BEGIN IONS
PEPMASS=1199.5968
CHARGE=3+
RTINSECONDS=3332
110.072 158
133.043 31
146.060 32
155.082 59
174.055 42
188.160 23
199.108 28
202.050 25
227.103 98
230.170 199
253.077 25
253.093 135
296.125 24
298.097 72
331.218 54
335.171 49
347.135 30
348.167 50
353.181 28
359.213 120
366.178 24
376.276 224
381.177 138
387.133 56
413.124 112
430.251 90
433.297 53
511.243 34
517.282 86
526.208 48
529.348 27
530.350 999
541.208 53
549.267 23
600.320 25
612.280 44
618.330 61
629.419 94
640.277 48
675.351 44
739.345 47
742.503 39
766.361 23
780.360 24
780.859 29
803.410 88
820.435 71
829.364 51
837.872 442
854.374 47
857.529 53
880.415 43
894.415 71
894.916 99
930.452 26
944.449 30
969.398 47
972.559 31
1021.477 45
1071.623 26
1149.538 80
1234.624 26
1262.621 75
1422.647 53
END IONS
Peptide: [TMT6plex]-EASTGQW[Dioxidation]QLC[Carbamidomethyl]HDLVPGPEC[Carbamidomethyl]VVDDLVPGK[TMT6plex]
Est. probability: 90%
Other possibilities: none
Elemental formula: C150[13C]8H248N38[15N]2O51S2; Precursor mass error: -0.2 ppm; Share of listed intensity explained: 85%; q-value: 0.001; Organism: Mus musculus
Labelled peaks: H immonium 110.072, C(cam) immonium 133.043, internal PG 155.082, internal PE-28 199.108, internal PE 227.103, intact tag 230.170, internal HD 253.093, internal C[Carbamidomethyl]H 298.097, a1 331.218, internal QW[Dioxidation] 347.135, b1 359.213, internal HDL 366.178, y1 376.276, internal PGPE 381.177, internal PEC[Carbamidomethyl] 387.133, internal C[Carbamidomethyl]HD 413.124, b2 430.251, y2 433.297, b3 517.282, internal LC[Carbamidomethyl]HD 526.208, y3 530.350, internal PGPEC[Carbamidomethyl] 541.208, b4-18 600.320, b4 618.330, y4 629.419, internal PGPEC[Carbamidomethyl]V 640.277, b5 675.351, y5 742.503, b11(2+) 780.360, b11(2+) iso1 780.859, b6 803.410, b12-17(2+) 829.364, b12(2+) 837.872, y6 857.529, b13(2+) 894.415, b13(2+) iso1 894.916, y7 972.559, b7 1021.477, y8 1071.623, b8 1149.538, a9 1234.624, b9 1262.621, b10 1422.647

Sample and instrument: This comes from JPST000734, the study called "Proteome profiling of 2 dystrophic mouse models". Sample source (organism): Mus musculus. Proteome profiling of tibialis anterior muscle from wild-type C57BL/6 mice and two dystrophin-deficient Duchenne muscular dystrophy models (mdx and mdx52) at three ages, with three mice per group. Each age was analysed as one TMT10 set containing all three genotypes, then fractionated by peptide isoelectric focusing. Sample conditions: strain: C57BL/6 background; material: tibialis anterior muscle; health: mixed: healthy and Duchenne muscular dystrophy models; time: 80 weeks of age; multiplexed genotypes: wild type, mdx, mdx52 (3 mice each); fraction: IEF fraction 24. Proteolysis was carried out with trypsin. The measurements used Q Exactive as the mass spectrometer and HCD for fragmentation.